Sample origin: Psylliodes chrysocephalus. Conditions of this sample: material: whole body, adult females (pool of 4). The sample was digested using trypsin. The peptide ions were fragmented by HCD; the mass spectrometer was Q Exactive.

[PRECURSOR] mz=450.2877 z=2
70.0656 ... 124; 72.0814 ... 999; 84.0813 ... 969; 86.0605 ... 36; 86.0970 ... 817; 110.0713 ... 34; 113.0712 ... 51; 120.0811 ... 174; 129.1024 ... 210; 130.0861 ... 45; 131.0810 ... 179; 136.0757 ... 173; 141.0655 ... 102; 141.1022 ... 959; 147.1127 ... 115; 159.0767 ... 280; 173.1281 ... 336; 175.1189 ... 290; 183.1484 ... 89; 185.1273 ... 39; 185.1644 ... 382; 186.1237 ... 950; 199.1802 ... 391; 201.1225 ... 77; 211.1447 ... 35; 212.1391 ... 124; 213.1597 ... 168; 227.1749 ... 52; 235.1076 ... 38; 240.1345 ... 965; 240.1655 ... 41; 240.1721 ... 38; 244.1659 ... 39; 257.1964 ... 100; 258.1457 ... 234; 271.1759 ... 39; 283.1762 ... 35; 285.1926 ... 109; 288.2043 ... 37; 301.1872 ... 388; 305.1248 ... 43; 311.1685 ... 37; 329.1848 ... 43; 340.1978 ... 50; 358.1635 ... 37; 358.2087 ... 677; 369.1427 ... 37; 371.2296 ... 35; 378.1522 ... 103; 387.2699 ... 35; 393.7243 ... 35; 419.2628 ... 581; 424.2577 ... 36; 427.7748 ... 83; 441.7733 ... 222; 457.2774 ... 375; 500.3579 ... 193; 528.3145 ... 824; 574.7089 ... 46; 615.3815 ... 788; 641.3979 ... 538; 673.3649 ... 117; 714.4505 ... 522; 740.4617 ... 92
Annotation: {"immonium V": 72.0814, "immonium L/I": 86.0970, "y1": 175.1189, "a2": 257.1964, "y2-NH3": 271.1759, "b2": 285.1926, "y2": 288.2043, "y3": 387.2699, "prec-NH3 2+": 441.7733, "y4": 500.3579, "y5": 615.3815, "y6": 714.4505}
Proposed peptide: K[Carbamidomethyl]VDIVLR
Chance of being right: 50%
Other possibilities: [Carbamidomethyl]-KVDIVLR, 40%
Same sequence; the site is what is uncertain.
From protein: Uncharacterized protein (PSYICH_LOCUS1754, A0A9P0CJC7)
Protein positions: 53-59
Observed mass: 898.561 Da